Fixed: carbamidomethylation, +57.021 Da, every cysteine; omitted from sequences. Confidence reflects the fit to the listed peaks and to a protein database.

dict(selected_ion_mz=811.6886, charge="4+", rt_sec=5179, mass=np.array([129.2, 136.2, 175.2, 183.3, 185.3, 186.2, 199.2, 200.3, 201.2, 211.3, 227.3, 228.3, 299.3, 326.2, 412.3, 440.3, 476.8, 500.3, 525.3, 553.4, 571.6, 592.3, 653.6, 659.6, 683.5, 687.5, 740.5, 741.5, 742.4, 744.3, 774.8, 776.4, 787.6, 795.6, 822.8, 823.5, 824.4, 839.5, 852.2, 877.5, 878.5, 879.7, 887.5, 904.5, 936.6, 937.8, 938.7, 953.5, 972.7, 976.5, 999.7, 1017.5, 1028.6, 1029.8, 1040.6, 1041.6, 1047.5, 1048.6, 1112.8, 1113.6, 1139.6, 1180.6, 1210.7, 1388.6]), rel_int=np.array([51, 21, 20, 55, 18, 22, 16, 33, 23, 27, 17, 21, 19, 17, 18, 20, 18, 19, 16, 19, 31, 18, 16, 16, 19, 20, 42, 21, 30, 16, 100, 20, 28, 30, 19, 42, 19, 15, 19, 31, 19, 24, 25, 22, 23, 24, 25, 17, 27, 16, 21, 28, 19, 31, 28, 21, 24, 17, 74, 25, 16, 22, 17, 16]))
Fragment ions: 136.2 is immonium Y, 175.2 is y(1), 186.2 is b(2), 500.3 is b(5), 683.5 is y(6), 687.5 is y(12)++, 740.5 is y(7), 741.5 is y(7) iso1, 787.6 is y(14)++, 823.5 is y(15)++, 877.5 is y(8), 878.5 is y(8) iso1, 879.7 is y(16)++ or b(17)++, 953.5 is y(26)+++, 976.5 is b(9), 1017.5 is b(19)++, 1028.6 is y(19)++, 1040.6 is y(9), 1041.6 is y(9) iso1, 1047.5 is a(10), 1139.6 is y(10), 1210.7 is y(11)
Possible peptides:
  ANSNICTSQVLLANIASLYAVYHGPIGLKR	secure
PTMs: only the fixed ones
Elemental formula: C144H235N41O42S
Backbone bonds with an ion: 15 of 29
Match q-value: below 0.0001
Order not shown by the fragments: A1-N2, S3-N4, C6-Q9, V10-L11, L12-I15, S17-L18, P25-K29

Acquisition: The analysed material came from Escherichia coli. The sample was digested using trypsin. MS instrument: Orbitrap Fusion Lumos | fragmentation: HCD. Expect fragment mass errors of up to 0.5 m/z.